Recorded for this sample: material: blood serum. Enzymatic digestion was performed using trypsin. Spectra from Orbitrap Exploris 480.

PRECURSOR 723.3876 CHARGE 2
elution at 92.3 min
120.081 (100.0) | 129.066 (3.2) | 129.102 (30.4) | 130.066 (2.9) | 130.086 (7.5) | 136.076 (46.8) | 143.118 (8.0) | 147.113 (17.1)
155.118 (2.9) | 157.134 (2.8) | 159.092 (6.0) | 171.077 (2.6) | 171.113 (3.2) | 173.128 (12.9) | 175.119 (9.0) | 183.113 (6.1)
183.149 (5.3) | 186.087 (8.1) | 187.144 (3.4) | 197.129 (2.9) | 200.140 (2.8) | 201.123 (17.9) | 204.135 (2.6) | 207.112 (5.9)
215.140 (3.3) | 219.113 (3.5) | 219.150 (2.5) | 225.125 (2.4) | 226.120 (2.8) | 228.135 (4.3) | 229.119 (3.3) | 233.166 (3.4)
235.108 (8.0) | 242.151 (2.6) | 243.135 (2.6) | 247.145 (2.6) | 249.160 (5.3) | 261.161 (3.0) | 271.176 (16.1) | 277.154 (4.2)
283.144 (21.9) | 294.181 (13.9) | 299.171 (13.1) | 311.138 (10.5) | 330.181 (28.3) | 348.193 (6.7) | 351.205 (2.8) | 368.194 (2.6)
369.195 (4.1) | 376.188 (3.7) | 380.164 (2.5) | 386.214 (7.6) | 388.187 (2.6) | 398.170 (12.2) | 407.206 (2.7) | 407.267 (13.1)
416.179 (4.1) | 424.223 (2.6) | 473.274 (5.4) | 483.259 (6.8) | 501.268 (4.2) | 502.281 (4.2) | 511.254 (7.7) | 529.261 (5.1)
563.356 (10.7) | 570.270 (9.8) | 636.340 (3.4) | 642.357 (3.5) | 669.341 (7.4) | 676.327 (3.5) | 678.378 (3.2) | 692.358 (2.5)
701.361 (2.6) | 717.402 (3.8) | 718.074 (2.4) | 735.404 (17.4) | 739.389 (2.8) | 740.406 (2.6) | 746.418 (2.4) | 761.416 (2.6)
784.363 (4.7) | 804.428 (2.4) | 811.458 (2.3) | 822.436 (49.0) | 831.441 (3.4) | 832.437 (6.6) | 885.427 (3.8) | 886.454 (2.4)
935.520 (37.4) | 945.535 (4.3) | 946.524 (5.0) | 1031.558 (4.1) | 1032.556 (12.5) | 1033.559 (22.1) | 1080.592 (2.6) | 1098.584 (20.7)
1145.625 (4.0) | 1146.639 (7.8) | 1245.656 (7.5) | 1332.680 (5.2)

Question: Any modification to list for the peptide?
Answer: No reportable modification.

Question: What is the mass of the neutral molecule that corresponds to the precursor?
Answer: The expression (m/z − 1.00728) × 2 evaluates to 1444.761 Da.

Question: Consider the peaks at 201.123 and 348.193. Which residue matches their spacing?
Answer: Delta = 147.070; match: phenylalanine (F) (residue mass 147.068).

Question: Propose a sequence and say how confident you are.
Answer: LSFYLSGDGVLFK
Estimated confidence: very high
Alternative assignments: none close

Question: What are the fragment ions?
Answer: 120.081 imm(F), 129.102 y1-H2O, 130.086 y1-NH3, 136.076 imm(Y), 147.113 y1, 173.128 a2, 183.113 b2-H2O, 201.123 b2, 207.112 int SF-CO, 233.166 int LF-CO, 235.108 int SF, 261.161 int LF, 277.154 y2-NH3, 283.144 int FY-CO, 294.181 y2, 311.138 int FY, 330.181 b3-H2O, 348.193 b3, 398.170 int SFY, 407.267 y3, 424.223 int FYL, 483.259 a4, 511.254 b4, 563.356 y5, 678.378 y6, 735.404 y7, 804.428 y8-H2O, 822.436 y8, 935.520 y9, 1098.584 y10, 1245.656 y11, 1332.680 y12

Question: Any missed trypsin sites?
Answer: Zero missed sites.

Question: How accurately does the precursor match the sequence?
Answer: Compared with the calculated m/z (723.3874), the error amounts to +0.3 ppm.